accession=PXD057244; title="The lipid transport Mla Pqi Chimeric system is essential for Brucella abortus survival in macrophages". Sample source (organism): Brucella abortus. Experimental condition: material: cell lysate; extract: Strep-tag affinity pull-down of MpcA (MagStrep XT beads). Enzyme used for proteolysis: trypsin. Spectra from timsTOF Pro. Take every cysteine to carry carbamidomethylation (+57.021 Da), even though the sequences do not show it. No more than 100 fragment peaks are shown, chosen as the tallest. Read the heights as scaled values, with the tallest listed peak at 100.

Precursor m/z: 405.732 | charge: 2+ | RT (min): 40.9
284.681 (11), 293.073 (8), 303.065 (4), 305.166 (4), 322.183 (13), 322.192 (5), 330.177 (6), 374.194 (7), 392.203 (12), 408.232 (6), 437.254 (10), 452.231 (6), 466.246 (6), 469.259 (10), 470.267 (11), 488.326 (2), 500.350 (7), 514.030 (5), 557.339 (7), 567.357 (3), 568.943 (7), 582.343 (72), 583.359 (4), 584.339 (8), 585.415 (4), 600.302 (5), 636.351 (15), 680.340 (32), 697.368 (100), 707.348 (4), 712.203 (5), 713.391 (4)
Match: LAHEKGR
How sure: 70%
Peak identities:
- b3, 322.183
- b6, 636.351
- y6-NH3, 680.340
- y6, 697.368